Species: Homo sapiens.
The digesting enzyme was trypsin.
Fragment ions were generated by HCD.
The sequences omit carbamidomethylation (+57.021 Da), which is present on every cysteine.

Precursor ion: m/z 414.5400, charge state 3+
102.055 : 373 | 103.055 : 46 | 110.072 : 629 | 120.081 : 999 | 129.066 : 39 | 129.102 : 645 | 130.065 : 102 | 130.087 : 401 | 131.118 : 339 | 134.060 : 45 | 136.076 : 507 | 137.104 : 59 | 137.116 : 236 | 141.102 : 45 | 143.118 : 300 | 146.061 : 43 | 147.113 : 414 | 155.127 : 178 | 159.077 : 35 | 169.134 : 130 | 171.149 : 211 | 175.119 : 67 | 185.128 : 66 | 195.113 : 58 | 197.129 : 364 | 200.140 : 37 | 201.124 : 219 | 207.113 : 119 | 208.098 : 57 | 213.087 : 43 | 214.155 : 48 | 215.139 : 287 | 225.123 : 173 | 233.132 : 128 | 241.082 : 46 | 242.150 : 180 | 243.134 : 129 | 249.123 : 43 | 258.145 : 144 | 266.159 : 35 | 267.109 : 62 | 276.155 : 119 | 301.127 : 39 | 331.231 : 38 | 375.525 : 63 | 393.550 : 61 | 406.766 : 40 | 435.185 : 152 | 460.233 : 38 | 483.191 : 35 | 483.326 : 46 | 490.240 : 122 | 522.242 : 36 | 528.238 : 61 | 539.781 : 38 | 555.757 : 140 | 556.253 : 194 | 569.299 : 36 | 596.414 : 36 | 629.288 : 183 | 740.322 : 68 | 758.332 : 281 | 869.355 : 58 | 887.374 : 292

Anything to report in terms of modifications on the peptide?
Yes. Reportable: deamidation on Q9.

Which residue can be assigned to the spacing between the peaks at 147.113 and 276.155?
gap=129.042; residue=glutamine (Q) with deamidation; residue mass=129.043

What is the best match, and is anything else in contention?
* LQLEETDHQ(deam)K (0.99)

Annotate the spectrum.
y1-H2O (129.102), immonium H (110.072), y1 (147.113), y1-NH3 (130.087), immonium E (102.055), y7 (887.374), y6 (758.332), y9-NH3++ (556.253), y5 (629.288), b2 (242.150), b2-NH3 (225.123), y7-H2O++ (435.185), y2-H2O (258.145), y9-H2O++ (555.757), y2 (276.155), y3++ (207.113), y6-H2O (740.322), y4 (528.238), a2 (214.155)